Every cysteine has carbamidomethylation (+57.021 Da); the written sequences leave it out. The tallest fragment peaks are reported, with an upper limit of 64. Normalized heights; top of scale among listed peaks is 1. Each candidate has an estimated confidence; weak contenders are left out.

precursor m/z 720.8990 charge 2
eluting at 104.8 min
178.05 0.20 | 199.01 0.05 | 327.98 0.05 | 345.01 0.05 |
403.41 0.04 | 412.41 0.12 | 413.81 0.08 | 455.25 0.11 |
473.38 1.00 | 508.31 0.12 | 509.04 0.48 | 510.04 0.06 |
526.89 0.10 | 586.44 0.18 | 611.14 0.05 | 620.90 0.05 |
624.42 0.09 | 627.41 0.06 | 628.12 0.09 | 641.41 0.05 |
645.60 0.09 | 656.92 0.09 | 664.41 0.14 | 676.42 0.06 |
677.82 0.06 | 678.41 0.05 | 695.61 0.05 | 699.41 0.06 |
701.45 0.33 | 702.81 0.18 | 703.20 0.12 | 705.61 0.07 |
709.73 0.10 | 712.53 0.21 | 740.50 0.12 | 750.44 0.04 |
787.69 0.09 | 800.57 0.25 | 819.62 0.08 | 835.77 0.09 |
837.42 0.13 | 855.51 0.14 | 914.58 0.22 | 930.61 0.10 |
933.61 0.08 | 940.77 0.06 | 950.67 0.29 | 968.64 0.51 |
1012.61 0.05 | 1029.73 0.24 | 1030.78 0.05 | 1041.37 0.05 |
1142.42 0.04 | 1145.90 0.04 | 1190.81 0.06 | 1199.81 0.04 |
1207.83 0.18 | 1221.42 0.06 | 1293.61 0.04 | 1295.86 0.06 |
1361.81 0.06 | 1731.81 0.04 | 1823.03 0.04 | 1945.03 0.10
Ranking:
* AGIGLDNVDIPAASK - 0.99
Mods: none; Molecular formula: C62H105N17O22; Calculated monoisotopic mass: 1439.7620 Da; Precursor error: +14.9 ppm; Intensity explained: 53%; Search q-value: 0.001; Species: Desulfonema limicola; Measured neutral mass: 1439.783 Da
Fragment ions:
178.05 0.20 ? | 199.01 0.05 ? | 327.98 0.05 ? | 345.01 0.05 ? |
403.41 0.04 ? | 412.41 0.12 b5 | 413.81 0.08 ? | 455.25 0.11 ? |
473.38 1.00 y5 | 508.31 0.12 ? | 509.04 0.48 ? | 510.04 0.06 ? |
526.89 0.10 ? | 586.44 0.18 y6 | 611.14 0.05 ? | 620.90 0.05 ? |
624.42 0.09 b7-17 | 627.41 0.06 ? | 628.12 0.09 ? | 641.41 0.05 b7 |
645.60 0.09 ? | 656.92 0.09 y13^2+ | 664.41 0.14 ? | 676.42 0.06 y14-18^2+ |
677.82 0.06 ? | 678.41 0.05 ? | 695.61 0.05 ? | 699.41 0.06 ? |
701.45 0.33 y7 | 702.81 0.18 ? | 703.20 0.12 ? | 705.61 0.07 ? |
709.73 0.10 ? | 712.53 0.21 ? | 740.50 0.12 b8 | 750.44 0.04 ? |
787.69 0.09 ? | 800.57 0.25 y8 | 819.62 0.08 ? | 835.77 0.09 ? |
837.42 0.13 b9-18 | 855.51 0.14 b9 | 914.58 0.22 y9 | 930.61 0.10 ? |
933.61 0.08 ? | 940.77 0.06 ? | 950.67 0.29 b10-18 | 968.64 0.51 b10 |
1012.61 0.05 y10-17 | 1029.73 0.24 y10 | 1030.78 0.05 y10 M+1 | 1041.37 0.05 ? |
1142.42 0.04 ? | 1145.90 0.04 ? | 1190.81 0.06 b13-17 | 1199.81 0.04 y12 |
1207.83 0.18 b13 | 1221.42 0.06 ? | 1293.61 0.04 ? | 1295.86 0.06 y13-17 |
1361.81 0.06 ? | 1731.81 0.04 ? | 1823.03 0.04 ? | 1945.03 0.10 ?

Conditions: The material is from Desulfonema limicola str. Jadebusen. Experimental condition: strain: Jadebusen; material: cells; extract: whole-cell urea/thiourea lysate, tryptic in-solution digest (shotgun). Proteolytic enzyme: trypsin. Instrument of acquisition: Bruker Daltonics amaZon series. The fragment scans are low resolution (about ±0.5 m/z).